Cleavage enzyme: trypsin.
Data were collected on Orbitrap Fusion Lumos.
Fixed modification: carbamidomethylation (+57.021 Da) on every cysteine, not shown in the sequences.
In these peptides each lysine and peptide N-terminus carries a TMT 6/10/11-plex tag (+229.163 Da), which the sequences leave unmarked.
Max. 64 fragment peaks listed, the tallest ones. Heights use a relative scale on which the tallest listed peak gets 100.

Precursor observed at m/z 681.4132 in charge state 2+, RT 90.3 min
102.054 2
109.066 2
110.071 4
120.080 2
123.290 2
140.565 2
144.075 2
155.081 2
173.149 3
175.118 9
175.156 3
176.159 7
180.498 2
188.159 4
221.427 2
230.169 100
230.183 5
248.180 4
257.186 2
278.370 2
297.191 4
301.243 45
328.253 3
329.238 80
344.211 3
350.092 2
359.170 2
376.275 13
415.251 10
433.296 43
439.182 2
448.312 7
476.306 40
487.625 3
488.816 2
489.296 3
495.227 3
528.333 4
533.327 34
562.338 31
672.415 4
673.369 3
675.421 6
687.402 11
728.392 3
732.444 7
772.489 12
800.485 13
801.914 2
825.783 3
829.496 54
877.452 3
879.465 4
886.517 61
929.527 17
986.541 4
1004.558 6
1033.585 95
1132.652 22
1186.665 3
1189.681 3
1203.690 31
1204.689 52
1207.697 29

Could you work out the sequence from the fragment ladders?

The precursor m/z of 681.4132 at charge 2+ translates to a neutral mass of 1360.812 Da.

y-ion ladder, read starting at the C-terminus, from H2O plus a proton (19.018):
y1 376.275: +357.257 = K(+229.16)
y2 433.296: +57.021 = G
y3 562.338: +129.042 = E
y4 675.421: +113.083 = L/I
y5 732.444: +57.023 = G
y6 829.496: +97.052 = P
y7 886.517: +57.021 = G
y8 1033.585: +147.068 = F
Step from the last y ion to MH+: 328.23 = V with the terminal +229.16

b ladder as read from the N-terminus, with a proton (1.007) as the base:
b1 329.238: +328.231 = V with the terminal +229.16
b2 476.306: +147.068 = F
b3 533.327: +57.021 = G
b5 687.402: +154.075 = maybe G + P; order not shown
b6 800.485: +113.083 = L/I
b7 929.527: +129.042 = E
b8 986.541: +57.014 = G
Subtracting water and the last b ion from MH+: 357.27 = K(+229.16)

Peptide: VFGPGIEGK | calculated mass: 1360.812 Da. The mass differences alone cannot distinguish L from I.

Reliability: 0.99
Peak labels: 230.169: tag ion, 1033.585: y8, 329.238: b1, 886.517: y7, 829.496: y6, 301.243: a1, 433.296: y2, 476.306: b2, 533.327: b3, 562.338: y3, 929.527: b7, 376.275: y1, 800.485: b6, 772.489: a6, 687.402: b5, 415.251: y6(2+), 732.444: y5, 448.312: a2, 675.421: y4, 986.541: b8, 359.170: int FGPG, 155.081: int GP, 120.080: immonium F, 102.054: immonium E